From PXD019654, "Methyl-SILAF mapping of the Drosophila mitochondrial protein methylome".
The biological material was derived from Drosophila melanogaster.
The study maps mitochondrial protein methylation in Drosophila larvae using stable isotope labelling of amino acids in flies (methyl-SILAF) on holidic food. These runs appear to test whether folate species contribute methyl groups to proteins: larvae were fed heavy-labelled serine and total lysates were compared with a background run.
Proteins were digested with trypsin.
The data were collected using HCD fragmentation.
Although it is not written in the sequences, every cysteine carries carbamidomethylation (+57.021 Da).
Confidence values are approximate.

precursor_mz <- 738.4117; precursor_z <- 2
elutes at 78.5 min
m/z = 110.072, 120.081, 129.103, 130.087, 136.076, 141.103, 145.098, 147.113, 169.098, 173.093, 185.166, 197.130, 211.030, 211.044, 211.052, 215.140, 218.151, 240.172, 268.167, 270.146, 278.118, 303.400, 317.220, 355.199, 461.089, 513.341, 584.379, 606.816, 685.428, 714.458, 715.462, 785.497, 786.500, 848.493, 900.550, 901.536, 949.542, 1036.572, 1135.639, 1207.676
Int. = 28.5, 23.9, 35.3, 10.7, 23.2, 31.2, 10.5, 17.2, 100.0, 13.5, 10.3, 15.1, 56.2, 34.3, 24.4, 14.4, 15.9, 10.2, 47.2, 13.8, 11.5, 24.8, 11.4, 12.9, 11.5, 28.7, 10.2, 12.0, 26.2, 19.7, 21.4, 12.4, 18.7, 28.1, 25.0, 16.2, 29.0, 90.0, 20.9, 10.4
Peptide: TAPAVSTYTAPVVAK
Chance of being right: 0.99
Mods: none
Error: +3.9 ppm
Explained intensity: 46%
Bonds covered: 12 of 14
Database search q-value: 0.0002
Protein match: RE22786p (Dmel\CG32603, Q8IR57)
Organism: Drosophila melanogaster
Measured neutral mass: 1474.809 Da
Order taken from the database: T1-A2, P11-V12
Peaks accounted for: y1-H2O (129.10) | y1-NH3 (130.09) | immonium Y (136.08) | a2 (145.10) | y1 (147.11) | b2 (173.09) | y2 (218.15) | PAV internal (268.17) | b3 (270.15) | y3 (317.22) | PAVS internal (355.20) | y5 (513.34) | y6 (584.38) | y7 (685.43) | y8 (848.49) | y9 (949.54) | y10 (1036.57) | y11 (1135.64)